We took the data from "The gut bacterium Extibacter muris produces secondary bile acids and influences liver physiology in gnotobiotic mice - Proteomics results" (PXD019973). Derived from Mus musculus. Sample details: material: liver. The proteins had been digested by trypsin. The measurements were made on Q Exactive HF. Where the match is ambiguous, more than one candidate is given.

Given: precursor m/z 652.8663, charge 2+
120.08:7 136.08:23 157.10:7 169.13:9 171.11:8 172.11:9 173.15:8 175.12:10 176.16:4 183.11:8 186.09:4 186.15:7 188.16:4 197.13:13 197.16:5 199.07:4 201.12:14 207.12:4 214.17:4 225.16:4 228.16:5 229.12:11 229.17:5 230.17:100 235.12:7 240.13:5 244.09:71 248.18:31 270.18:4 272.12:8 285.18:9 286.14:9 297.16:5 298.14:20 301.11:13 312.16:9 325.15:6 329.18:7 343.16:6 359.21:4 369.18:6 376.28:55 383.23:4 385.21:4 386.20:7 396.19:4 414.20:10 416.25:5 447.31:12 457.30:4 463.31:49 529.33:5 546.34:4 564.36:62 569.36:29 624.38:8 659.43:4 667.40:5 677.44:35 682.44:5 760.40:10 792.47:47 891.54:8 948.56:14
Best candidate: AGDLGVDLTSK(+229.16)
Confidence: very strong, 99%
Chemical formula: C53[13C]4H98N13[15N]O20
Calculated monoisotopic mass: 1303.7186 Da
Mass error: -0.5 ppm
Cleavages seen: 8 of 10
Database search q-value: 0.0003
Protein: Electron transfer flavoprotein subunit beta (Etfb, Q9DCW4)
Location: 211-221
Measured neutral mass: 1303.718 Da
Assigned peaks:
mz,ion
157.10,int(GV)
171.11,int(LG)
201.12,int(DL-28)
229.12,int(DL)
230.17,intact tag
244.09,b3
270.18,int(LGV)
272.12,int(GVD)
286.14,int(GDL)
343.16,int(GDLG)
376.28,y1
385.21,int(DLGV)
386.20,a5
396.19,b5-18
414.20,b5
463.31,y2
546.34,y3-18
564.36,y3
659.43,y4-18
677.44,y4
792.47,y5
891.54,y6
948.56,y7